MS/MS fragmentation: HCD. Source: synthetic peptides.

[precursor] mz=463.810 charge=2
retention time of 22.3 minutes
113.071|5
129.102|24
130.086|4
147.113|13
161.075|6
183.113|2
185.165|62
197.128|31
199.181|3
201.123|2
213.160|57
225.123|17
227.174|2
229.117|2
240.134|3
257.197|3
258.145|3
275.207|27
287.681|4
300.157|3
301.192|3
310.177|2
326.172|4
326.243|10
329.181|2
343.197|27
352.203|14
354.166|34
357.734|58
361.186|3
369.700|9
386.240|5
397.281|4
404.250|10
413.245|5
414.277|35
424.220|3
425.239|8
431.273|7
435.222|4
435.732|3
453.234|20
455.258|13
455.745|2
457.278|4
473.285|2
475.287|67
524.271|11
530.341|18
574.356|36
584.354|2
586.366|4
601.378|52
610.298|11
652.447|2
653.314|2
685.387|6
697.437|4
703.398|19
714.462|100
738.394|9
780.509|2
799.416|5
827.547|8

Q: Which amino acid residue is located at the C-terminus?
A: Lysine, i.e. K.

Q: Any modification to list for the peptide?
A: No, there is none to report.

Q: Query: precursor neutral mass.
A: In daltons, 925.605, from (m/z − 1.00728) × 2.

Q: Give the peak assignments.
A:
y1-H2O: 129.10
y1-NH3: 130.09
y1: 147.11
a2: 185.17
internal-LL-CO: 199.18
b2: 213.16
internal-LL: 227.17
y2-NH3: 258.15
y5^2: 301.19
b3: 326.24
y6^2: 357.73
b4: 397.28
y7^2: 414.28
y3: 431.27
y4: 530.34
y5-NH3: 584.35
y5: 601.38
b6: 652.45
y6-NH3: 697.44
y6: 714.46
b7: 780.51
y7: 827.55

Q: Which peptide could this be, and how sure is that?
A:
1. VLLAVRQK	very high

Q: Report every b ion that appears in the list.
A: b2, b3, b4, b6 and b7.